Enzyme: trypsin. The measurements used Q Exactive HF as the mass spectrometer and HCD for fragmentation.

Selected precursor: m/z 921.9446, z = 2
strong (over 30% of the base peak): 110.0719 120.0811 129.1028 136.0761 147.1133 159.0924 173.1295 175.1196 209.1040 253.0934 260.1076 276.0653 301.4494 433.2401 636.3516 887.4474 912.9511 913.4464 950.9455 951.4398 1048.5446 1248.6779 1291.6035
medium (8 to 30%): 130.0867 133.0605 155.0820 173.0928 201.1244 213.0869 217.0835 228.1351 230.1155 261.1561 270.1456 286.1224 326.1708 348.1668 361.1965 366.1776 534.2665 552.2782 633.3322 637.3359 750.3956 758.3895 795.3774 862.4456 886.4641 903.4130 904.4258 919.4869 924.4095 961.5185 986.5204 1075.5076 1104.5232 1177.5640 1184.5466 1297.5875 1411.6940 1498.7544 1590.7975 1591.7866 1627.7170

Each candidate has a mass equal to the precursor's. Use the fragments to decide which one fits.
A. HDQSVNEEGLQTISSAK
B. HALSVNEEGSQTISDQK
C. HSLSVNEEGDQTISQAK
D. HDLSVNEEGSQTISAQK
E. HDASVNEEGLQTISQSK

D, which is HDLSVNEEGSQTISAQK. Matched fragment ions of the b and y series: 3 for A, 2 for B, 3 for C, 12 for D and 4 for E.

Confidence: 99%
Assigned peaks: y1 +K 147.1133, y4 +SAQ 433.2401, y9 919.4869, y10 +E 1048.5446, y11 +E 1177.5640, y12 +N 1291.6035, y15 +LSV 1590.7975, b2 +HD 253.0934, b3 +L 366.1776, b5 +SV 552.2782, b8 +NEE 924.4095, b12 1297.5875, y1-H2O 129.1028, y1-NH3 130.0867, b3-H2O 348.1668, b5-H2O 534.2665, parent-H2O^2 912.9511, parent-NH3^2 913.4464, immonium H 110.0719